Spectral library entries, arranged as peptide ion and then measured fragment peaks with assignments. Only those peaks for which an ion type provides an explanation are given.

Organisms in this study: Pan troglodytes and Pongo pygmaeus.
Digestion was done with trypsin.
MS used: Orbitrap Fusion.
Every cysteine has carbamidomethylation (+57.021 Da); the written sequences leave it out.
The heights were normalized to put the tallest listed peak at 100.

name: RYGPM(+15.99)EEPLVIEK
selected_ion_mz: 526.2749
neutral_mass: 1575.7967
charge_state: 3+
MZ: [102.0563,320.1795,377.1937,474.2524,488.3160,601.3982,621.2817,686.3253,698.4493,750.3157,879.3740,956.5190]
rel: [9.5,7.4,20.8,8.3,9.0,7.6,21.0,7.6,100.0,11.2,14.5,14.2]
annotation: ["immonium E","b2","b3","b4","y4","y5","b5","b6-CH4SO","y6","b6","b7","y8"]
Confidence: 99%